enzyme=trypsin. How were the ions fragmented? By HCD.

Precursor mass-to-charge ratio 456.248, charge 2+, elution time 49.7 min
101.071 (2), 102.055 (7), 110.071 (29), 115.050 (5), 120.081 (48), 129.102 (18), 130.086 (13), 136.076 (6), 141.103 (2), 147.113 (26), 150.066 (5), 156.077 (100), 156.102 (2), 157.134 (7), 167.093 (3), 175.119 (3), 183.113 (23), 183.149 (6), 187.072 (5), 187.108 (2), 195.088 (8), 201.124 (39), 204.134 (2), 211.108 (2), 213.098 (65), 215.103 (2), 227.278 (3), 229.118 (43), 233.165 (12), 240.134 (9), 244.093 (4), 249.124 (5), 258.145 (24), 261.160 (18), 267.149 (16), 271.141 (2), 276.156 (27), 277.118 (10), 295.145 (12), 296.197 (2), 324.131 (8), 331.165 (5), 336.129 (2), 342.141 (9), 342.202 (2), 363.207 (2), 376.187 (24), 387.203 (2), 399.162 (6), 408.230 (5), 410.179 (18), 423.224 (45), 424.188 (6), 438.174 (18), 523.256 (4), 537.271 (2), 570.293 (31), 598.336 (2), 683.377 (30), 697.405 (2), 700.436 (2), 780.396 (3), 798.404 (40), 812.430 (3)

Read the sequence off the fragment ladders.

With m/z 456.248 and charge 2+, the precursor has a neutral mass of 910.481 Da.

y ions: C-terminus first, starting mass water plus a proton (19.018):
y1 147.113: +128.095 = K
y2 276.156: +129.043 = E
y3 423.224: +147.068 = F
y4 570.293: +147.069 = F
y5 683.377: +113.084 = L/I
y6 798.404: +115.027 = D
From the last y ion to the whole peptide (MH+): 113.08 = L/I

From the N-terminus, the b series, with one proton (1.007) as its origin:
b2 229.118: +228.111 = a mass that would fit D + L/I, or E + V, or M + P
b3 342.202: +113.084 = L/I

Peptide match LDLFFEK; calc. mass 910.480 Da. The masses do not tell L from I, so that choice is not read from the ladders.

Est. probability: 99%
Ion assignments:
| m/z | ion |
|---|---|
| 102.055 | immonium E |
| 120.081 | immonium F |
| 129.102 | y1-H2O+ |
| 130.086 | y1-NH3+ |
| 147.113 | y1+ |
| 201.124 | a2+ |
| 211.108 | b2-H2O+ |
| 229.118 | b2+ |
| 233.165 | int(LF-CO) |
| 249.124 | int(FE-CO) |
| 258.145 | y2-H2O+ |
| 261.160 | int(LF) |
| 267.149 | int(FF-CO) |
| 276.156 | y2+ |
| 277.118 | int(FE) |
| 295.145 | int(FF) |
| 342.202 | b3+ |
| 376.187 | int(DLF) |
| 408.230 | int(LFF) |
| 423.224 | y3+ |
| 424.188 | int(FFE) |
| 523.256 | int(DLFF) |
| 537.271 | int(LFFE) |
| 570.293 | y4+ |
| 683.377 | y5+ |
| 780.396 | y6-H2O+ |
| 798.404 | y6+ |